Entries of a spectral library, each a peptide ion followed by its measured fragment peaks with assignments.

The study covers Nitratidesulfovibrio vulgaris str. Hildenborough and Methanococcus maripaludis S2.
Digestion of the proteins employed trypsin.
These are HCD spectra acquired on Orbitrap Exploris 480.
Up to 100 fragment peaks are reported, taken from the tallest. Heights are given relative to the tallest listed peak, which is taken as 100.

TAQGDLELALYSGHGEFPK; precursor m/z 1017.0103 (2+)
101.071	21	immonium Q
113.064	14	?
113.118	6	?
113.175	11	?
120.081	11	immonium F
129.102	41	y(1)-H2O
136.076	10	immonium Y
145.097	7	a(2)
147.113	16	y(1)
173.093	9	b(2)
175.119	9	?
201.125	6	?
226.155	12	y(2)-H2O
244.166	100	y(2)
283.104	7	?
296.198	8	?
301.115	16	int QGD
357.160	10	?
357.252	12	?
391.237	10	y(3)
435.173	7	?
439.270	12	?
451.168	7	?
455.193	6	b(5)-H2O
458.297	19	?
473.199	12	b(5)
526.220	6	?
528.209	8	?
543.246	7	?
557.373	13	?
568.275	6	b(6)-H2O
577.299	8	y(5)
586.286	6	b(6)
587.280	7	?
626.766	20	?
645.310	6	?
669.315	8	?
674.305	13	?
683.310	35	?
697.318	9	b(7)-H2O
714.357	8	y(6)
715.340	14	?
716.455	29	?
717.450	9	?
739.850	16	?
771.385	12	y(7)
772.378	11	y(14)-NH3(2+)
789.391	7	?
803.381	10	?
821.379	11	?
830.904	15	?
831.416	8	?
839.926	8	?
840.439	7	?
858.415	22	y(8)
859.413	23	y(8) isotope
867.962	7	?
881.441	6	b(9)-H2O
887.442	7	?
892.408	6	?
899.456	8	b(9)
900.422	11	?
900.907	6	?
902.516	18	?
904.454	6	?
922.955	7	?
931.455	10	?
951.437	6	?
962.471	7	?
967.454	7	?
999.486	13	?
1000.506	14	?
1008.509	11	parent-NH3(2+)
1009.023	40	?
1012.524	8	b(10)
1021.481	23	y(9)
1022.476	36	?
1085.622	9	?
1091.583	6	?
1134.567	24	y(10)
1135.565	34	?
1146.530	7	?
1205.592	25	y(11)
1206.599	43	?
1214.679	13	?
1235.724	10	?
1252.546	11	?
1318.672	18	y(12)
1319.682	34	?
1361.757	20	?
1365.622	17	?
1447.726	8	y(13)
1448.724	23	?
1478.686	10	?
1489.851	8	?
1560.828	9	y(14)
1561.806	10	?
1733.858	11	?
1734.888	9	?
1791.892	8	?
Certainty: 99%

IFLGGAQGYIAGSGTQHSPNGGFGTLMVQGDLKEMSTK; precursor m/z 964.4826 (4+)
101.071	7	immonium Q
120.081	31	immonium F
129.103	21	y(1)-H2O
136.076	14	immonium Y
147.114	8	y(1)
175.120	7	?
228.135	18	int VQ
233.165	79	a(2)
261.160	100	b(2)
271.178	8	?
274.189	7	?
299.172	8	int LGGA
314.149	8	int GGAQ
335.194	7	y(3)
374.246	8	b(3)
427.233	8	?
446.243	13	?
466.237	11	y(4)
531.331	7	a(6)
534.241	8	?
559.327	10	b(6)
568.789	8	y(10)(2+)
595.279	9	y(5)
618.324	14	y(11)(2+)
647.316	9	?
683.843	9	y(12)(2+)
687.384	9	b(7)
735.358	7	?
743.359	7	?
748.368	14	?
760.408	7	?
789.388	7	?
806.413	11	?
819.421	8	y(15)(2+)
836.468	13	y(7)
899.451	11	y(36)(4+)
899.702	21	y(36)(4+) isotope
899.949	19	y(36)(4+) 2nd isotope
900.437	7	?
902.482	7	?
907.472	9	b(9)
912.464	7	y(17)-H2O(2+)
916.457	8	?
918.084	12	?
918.290	11	?
918.487	8	?
922.123	17	y(27)(3+)
922.444	26	?
924.484	7	?
932.470	7	?
936.466	7	?
940.463	7	?
945.784	32	y(28)(3+)
950.487	11	?
955.502	13	?
955.989	17	?
958.486	15	?
958.833	9	?
960.713	11	?
961.122	8	?
983.490	17	y(29)(3+)
984.141	20	?
1008.506	42	y(9)
1037.850	10	y(30)(3+)
1038.490	18	?
1051.508	7	?
1055.531	27	y(20)(2+)
1056.855	34	y(31)(3+)
1058.510	7	?
1093.544	8	?
1093.865	20	?
1099.047	11	y(21)(2+)
1099.541	26	y(32)(3+)
1119.535	13	y(10)-NH3
1120.556	8	?
1121.634	41	?
1122.638	49	?
1123.212	8	y(33)(3+)
1123.603	15	?
1136.562	35	y(10)
1138.573	7	?
1142.222	9	y(34)(3+)
1155.568	9	?
1161.233	27	y(35)(3+)
1167.579	10	y(22)(2+)
1193.255	8	?
1193.606	9	?
1198.931	13	y(36)(3+)
1199.261	32	y(36)(3+) isotope
1235.643	26	b(13)
1309.596	9	?
1310.643	9	b(27)(2+)
1354.164	7	y(26)(2+)
1366.668	20	y(12)
1374.175	7	y(27)-NH3(2+)
1382.674	24	y(27)(2+)
1410.180	7	?
1418.196	35	y(28)(2+)
1474.730	17	y(29)(2+)
1585.275	14	?
Certainty: 99%

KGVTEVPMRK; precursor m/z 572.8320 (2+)
101.108	9	a(1)
110.072	5	?
112.087	2	immonium R-NH3
112.955	3	?
115.087	2	?
129.090	3	?
129.103	58	y(1)-H2O
136.076	3	?
141.103	2	?
147.114	4	y(1)
168.115	3	b(2)-H2O
169.099	5	b(2)-NH3
173.094	4	?
175.120	15	?
183.151	5	?
185.166	3	?
186.124	9	b(2)
201.089	2	?
242.150	2	?
244.167	3	?
255.146	2	?
257.199	5	a(3)
258.147	3	b(5)(2+)
267.184	8	b(3)-H2O
268.167	3	b(3)-NH3
272.173	27	?
285.193	18	b(3)
328.152	2	?
330.174	4	?
331.213	2	?
347.205	11	b(7)-H2O(2+)
351.213	4	?
360.239	7	?
368.230	6	b(4)-H2O
375.198	3	?
379.211	3	?
383.205	3	?
385.259	5	?
386.243	7	b(4)
387.189	2	int GVTE
399.195	2	?
403.215	6	?
413.734	2	?
427.227	2	?
430.739	4	y(7)(2+)
444.228	2	?
451.736	4	?
472.269	12	?
479.261	3	?
480.271	5	y(8)(2+)
487.281	2	?
488.278	2	?
497.273	4	b(5)-H2O
498.256	3	b(5)-NH3
499.780	14	b(9)(2+)
500.274	9	y(9)-NH3(2+)
502.282	4	?
505.222	3	?
508.784	100	y(9)(2+)
513.279	3	?
514.283	5	y(4)-NH3
515.285	13	b(5)
515.766	2	?
516.277	5	?
529.277	4	?
530.308	4	?
531.309	53	y(4)
538.264	2	?
550.824	3	?
553.332	18	?
554.313	5	?
555.312	19	?
556.274	15	?
563.300	3	?
563.827	26	parent-H2O(2+)
564.321	51	parent-NH3(2+)
586.358	6	a(6)
596.344	3	b(6)-H2O
597.334	2	?
614.355	18	b(6)
628.347	10	?
630.379	32	y(5)
631.374	6	?
698.359	3	?
732.370	10	?
759.422	27	y(6)
765.403	11	?
826.451	2	?
831.449	2	?
842.461	5	y(7)-H2O
843.444	2	y(7)-NH3
860.469	68	y(7)
888.470	11	?
931.323	2	?
943.536	4	?
959.536	18	y(8)
998.557	4	b(9)
999.533	3	y(9)-NH3
1016.560	81	y(9)
1026.541	3	?
Certainty: 99%